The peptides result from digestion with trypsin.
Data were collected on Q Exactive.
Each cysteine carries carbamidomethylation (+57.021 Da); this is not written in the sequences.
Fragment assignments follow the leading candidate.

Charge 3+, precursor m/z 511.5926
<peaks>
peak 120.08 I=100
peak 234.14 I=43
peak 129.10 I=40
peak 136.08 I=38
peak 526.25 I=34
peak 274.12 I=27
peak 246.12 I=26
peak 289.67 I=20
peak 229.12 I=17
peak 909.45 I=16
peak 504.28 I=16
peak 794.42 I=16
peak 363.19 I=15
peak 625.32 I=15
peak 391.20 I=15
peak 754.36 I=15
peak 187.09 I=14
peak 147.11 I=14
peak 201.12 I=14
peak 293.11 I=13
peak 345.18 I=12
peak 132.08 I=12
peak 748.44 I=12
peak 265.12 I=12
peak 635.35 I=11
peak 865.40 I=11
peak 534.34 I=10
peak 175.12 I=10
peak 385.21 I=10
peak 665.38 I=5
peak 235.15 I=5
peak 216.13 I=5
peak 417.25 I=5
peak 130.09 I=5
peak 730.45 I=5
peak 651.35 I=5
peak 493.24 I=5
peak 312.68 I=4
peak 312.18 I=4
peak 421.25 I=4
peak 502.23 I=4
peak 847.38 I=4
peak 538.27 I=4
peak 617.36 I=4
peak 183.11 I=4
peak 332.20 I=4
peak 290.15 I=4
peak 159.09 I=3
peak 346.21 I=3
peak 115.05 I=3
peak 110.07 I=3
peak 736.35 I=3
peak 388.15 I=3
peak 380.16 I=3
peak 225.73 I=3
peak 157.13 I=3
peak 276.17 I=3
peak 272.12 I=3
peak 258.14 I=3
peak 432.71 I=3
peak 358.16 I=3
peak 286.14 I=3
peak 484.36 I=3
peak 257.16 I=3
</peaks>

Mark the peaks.
147.11 (y1 +K); 234.14 (y2 +S); 363.19 (y3 +E); 526.25 (y4 +Y); 625.32 (y5 +V); 754.36 (y6 +E); 276.17 (b2 +FK); 391.20 (b3 +D); 504.28 (b4 +I); 651.35 (b5 +F); 129.10 (y1-H2O); 130.09 (y1-NH3); 216.13 (y2-H2O); 345.18 (y3-H2O); 736.35 (y6-H2O); 865.40 (y7-NH3); 432.71 (y7-H2O²⁺); 265.12 (int. YE-CO); 293.11 (int. YE); 120.08 (immonium F); 136.08 (immonium Y)

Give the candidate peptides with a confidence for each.
FKDIFQEVYESK
Reliability: 99%
Likely co-fragmented peptide: LDEMIVFR/2 at m/z 511.77, with 175.12 (y1); 229.12 (b2); 358.16 (b3); 421.25 (y3); 534.34 (y4); 665.38 (y5); 794.42 (y6); 909.45 (y7)